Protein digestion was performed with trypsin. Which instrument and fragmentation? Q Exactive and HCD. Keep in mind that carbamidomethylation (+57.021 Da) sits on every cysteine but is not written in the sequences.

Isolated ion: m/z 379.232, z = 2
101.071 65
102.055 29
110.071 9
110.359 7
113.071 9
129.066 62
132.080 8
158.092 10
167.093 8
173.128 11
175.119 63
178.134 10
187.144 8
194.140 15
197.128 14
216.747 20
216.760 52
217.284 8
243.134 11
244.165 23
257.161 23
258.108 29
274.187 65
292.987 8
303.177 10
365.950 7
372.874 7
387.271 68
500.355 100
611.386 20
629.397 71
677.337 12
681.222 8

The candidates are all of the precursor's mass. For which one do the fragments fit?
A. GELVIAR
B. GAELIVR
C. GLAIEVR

Answer B: GAELIVR. Matched b and y ions by option: 1 for A, 7 for B and 2 for C.

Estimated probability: 0.99
Fragment ions: y4 at 500.36 | y5 at 629.40 | y3 at 387.27 | y2 at 274.19 | a2 at 101.07 | y1 at 175.12 | b2 at 129.07 | b3 at 258.11 | imm E at 102.06 | y2-NH3 at 257.16 | y5-H2O at 611.39 | EL internal at 243.13 | y1-NH3 at 158.09